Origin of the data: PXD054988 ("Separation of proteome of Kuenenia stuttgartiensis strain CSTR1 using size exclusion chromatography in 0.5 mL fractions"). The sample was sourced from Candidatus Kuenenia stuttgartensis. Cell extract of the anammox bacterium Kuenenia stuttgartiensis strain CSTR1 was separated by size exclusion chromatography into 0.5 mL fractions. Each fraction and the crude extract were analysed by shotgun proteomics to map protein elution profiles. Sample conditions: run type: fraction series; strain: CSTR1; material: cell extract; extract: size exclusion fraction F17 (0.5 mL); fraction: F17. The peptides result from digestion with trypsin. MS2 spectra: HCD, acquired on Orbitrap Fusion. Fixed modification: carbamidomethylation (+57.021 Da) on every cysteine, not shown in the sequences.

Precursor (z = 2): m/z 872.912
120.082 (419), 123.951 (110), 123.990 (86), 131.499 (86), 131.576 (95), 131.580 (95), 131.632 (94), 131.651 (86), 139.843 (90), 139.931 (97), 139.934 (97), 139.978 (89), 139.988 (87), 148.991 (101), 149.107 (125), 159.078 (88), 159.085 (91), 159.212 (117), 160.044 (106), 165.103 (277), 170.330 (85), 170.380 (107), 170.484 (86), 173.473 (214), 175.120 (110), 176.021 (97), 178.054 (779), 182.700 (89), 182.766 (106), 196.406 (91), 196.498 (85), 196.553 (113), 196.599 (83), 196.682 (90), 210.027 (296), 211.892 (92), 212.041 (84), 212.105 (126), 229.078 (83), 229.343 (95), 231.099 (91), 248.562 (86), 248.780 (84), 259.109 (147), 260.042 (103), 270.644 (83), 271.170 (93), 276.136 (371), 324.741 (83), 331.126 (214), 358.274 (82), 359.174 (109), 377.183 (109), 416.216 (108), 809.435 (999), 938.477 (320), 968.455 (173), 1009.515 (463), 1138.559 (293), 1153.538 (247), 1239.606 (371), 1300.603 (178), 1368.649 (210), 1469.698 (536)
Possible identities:
  FQTETEAEPFNIYR: confident
Modifications: none
Matched intensity: 42%
Backbone bonds with an ion: 8 of 13
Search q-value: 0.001
Observed mass: 1743.809 Da
Residues the ladder does not order: F1-Q2, P9-Y13
Annotation: 120.082 immonium F, 175.120 y1, 231.099 int(TE), 259.109 b2-NH3, 276.136 b2, 359.174 b3-H2O, 377.183 b3, 809.435 y6, 938.477 y7, 1009.515 y8, 1138.559 y9, 1239.606 y10, 1368.649 y11, 1469.698 y12